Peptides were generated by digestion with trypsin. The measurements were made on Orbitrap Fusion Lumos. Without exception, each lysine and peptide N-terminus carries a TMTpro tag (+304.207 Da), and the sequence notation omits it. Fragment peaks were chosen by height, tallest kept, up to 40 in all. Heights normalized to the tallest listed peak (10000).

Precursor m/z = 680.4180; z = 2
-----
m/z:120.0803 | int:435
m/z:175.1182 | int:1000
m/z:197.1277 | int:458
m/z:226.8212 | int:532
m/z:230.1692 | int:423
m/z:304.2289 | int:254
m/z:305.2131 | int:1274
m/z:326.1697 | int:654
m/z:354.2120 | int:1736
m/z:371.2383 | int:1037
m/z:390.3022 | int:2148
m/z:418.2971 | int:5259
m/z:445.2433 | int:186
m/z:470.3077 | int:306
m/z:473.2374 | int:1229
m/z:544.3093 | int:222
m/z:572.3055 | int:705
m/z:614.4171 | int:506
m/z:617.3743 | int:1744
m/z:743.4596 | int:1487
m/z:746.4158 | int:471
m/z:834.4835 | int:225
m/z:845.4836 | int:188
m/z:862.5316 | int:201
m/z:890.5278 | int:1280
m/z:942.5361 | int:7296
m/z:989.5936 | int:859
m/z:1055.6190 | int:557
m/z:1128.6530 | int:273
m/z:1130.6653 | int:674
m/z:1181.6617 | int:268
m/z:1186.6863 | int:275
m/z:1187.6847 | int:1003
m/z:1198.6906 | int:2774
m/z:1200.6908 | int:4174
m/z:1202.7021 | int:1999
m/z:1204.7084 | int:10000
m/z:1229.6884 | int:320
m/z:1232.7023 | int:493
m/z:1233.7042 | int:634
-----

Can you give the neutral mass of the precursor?
Neutral mass: 1358.821 Da; formula: (m/z − 1.00728) × 2.

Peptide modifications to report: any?
No reportable modification.

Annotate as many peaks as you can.
175.1182 -> y1, 371.2383 -> y3, 470.3077 -> y4, 617.3743 -> y5, 746.4158 -> y6, 845.4836 -> y7, 942.5361 -> y8, 418.2971 -> b1, 614.4171 -> b3, 743.4596 -> b4, 890.5278 -> b5, 989.5936 -> b6, 354.2120 -> y3-17, 390.3022 -> a1, 862.5316 -> a5, 197.1277 -> PV internal, 326.1697 -> PVE internal, 473.2374 -> PVEF internal, 572.3055 -> PVEFV internal, 120.0803 -> imm(F), 305.2131 -> whole tag

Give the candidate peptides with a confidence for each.
LPVEFVPVR
ID confidence: 0.99

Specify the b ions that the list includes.
b1, b3, b4, b5 and b6.

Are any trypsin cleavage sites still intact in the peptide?
No, none.

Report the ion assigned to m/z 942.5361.
m/z 942.5361 is y8: the last 8 residues (PVEFVPVR), charge 1+.